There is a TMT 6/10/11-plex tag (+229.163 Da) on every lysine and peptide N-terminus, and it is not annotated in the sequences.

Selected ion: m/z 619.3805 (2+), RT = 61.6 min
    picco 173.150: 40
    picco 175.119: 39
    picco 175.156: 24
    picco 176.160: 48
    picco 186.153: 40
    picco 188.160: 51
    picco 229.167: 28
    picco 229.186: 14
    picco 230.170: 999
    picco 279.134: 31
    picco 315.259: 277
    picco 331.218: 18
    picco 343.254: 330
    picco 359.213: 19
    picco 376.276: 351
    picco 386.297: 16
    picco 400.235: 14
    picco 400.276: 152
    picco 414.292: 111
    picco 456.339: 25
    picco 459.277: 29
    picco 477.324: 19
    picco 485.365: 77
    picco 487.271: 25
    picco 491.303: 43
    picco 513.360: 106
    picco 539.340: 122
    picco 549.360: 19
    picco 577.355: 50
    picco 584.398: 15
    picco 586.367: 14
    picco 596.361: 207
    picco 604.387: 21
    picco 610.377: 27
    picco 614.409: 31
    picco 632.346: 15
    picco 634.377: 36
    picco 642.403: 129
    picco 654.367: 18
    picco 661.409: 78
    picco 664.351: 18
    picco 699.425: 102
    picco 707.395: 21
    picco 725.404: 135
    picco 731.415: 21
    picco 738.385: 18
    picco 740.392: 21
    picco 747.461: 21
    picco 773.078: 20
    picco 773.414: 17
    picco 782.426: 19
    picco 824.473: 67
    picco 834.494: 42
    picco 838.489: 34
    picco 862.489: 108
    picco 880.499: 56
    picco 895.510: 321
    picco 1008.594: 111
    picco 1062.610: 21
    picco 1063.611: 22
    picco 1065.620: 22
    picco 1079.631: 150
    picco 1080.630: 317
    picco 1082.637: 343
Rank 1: IGIADYK - 99%
Mods: only the fixed ones
Theoretical neutral mass: 1236.7484 Da
Precursor error: -1.6 ppm
Share of listed intensity explained: 56%
Backbone bonds with an ion: 6 of 6
Neutral mass: 1236.746 Da
Stretches of unproven order: none
Annotated peaks:
* 376.276 = y1 +K
* 539.340 = y2 +Y
* 654.367 = y3 +D
* 725.404 = y4 +A
* 838.489 = y5 +I
* 895.510 = y6 +G
* 343.254 = b1 +I
* 400.276 = b2 +G
* 513.360 = b3 +I
* 584.398 = b4 +A
* 699.425 = b5 +D
* 862.489 = b6 +Y
* 707.395 = y4-H2O
* 315.259 = a1
* 485.365 = a3
* 834.494 = a6
* 610.377 = prec-H2O^2+
* 230.170 = intact tag

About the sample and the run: The analysed material came from Drosophila melanogaster. Conditions of this sample: run type: fraction series; strain: w1118; material: thorax (skeletal muscle), male; mixed conditions: age 1 week and 8 weeks; fraction: 1. Protein cleavage by trypsin. Fragmentation by HCD; spectra measured on Orbitrap Fusion.